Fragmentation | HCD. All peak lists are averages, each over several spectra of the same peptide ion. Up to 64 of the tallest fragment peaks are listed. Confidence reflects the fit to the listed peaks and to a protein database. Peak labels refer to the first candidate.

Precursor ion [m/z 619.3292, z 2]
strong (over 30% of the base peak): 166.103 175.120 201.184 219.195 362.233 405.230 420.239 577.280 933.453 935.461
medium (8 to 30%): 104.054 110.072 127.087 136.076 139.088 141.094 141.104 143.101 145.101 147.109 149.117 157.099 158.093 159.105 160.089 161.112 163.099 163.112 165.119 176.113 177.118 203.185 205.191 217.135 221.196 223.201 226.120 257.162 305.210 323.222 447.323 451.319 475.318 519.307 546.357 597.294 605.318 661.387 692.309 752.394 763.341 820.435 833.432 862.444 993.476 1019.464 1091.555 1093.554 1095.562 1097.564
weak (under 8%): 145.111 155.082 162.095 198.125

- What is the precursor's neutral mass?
  1236.644 Da, obtained as 2 × (m/z − 1.00728).

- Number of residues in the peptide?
  The peptide is 9 residues long.

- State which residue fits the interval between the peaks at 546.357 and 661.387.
  Observed difference: 115.030. Matching residue: asparagine (N) with deamidation. Residue mass: 115.027.

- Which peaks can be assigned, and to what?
  y1 at 175.120, y5 at 577.280, y3 at 405.230, b1 at 362.233, b2 at 475.318, y6 at 692.309, b6 at 833.432, y7 at 763.341, b4 at 661.387, whole tag at 305.210, a2 at 447.323, y1-NH3 at 158.093, b3 at 546.357, imm. M at 104.054, y2-NH3 at 257.162

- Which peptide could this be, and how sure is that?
  (itraq8)-GIAN(deam)GDMVR
Est. probability: 0.99